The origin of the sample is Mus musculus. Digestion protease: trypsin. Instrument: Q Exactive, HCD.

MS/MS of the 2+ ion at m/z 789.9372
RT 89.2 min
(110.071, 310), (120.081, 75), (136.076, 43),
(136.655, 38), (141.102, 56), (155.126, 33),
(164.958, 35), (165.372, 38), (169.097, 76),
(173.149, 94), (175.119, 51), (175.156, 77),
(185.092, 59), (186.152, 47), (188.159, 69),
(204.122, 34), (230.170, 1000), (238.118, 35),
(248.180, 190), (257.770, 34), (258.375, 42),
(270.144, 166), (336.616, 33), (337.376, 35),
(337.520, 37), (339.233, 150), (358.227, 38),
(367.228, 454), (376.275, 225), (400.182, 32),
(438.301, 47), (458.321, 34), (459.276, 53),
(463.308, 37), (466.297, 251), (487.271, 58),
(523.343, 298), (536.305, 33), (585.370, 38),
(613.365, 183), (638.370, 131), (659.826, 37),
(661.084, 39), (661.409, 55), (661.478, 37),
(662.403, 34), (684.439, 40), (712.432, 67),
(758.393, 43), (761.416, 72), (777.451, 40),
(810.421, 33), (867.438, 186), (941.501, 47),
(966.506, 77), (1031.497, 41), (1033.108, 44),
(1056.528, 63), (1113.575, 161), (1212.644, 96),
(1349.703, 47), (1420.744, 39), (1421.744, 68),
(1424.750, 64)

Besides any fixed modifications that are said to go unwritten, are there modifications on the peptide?
Yes; a TMT 6/10/11-plex tag on the N-terminus and a TMT 6/10/11-plex tag on K10.

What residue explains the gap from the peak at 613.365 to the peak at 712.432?
Delta = 99.067; match: valine (V) (residue mass 99.068).

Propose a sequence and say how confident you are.
(+229.16)-HVFVGGDDFK(+229.16)
Assignment confidence: confident

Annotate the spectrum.
imm H = 110.071; imm F = 120.081; whole tag = 230.170; a1 = 339.233; b1 = 367.228; y1 = 376.275; a2 = 438.301; b2 = 466.297; y2 = 523.343; a3 = 585.370; b3 = 613.365; y3 = 638.370; a4 = 684.439; b4 = 712.432; y5 = 810.421; y6 = 867.438; b7 = 941.501; y7 = 966.506; b8 = 1056.528; y8 = 1113.575; y9 = 1212.644

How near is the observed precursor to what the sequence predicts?
Calculated m/z 789.9377 implies an error of -0.6 ppm.

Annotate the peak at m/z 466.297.
m/z 466.297, ion b2, the first 2 residues (HV), charge 1+.

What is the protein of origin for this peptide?
Inositol-3-phosphate synthase 1 (Isyna1, Q9JHU9), residues 296 to 305.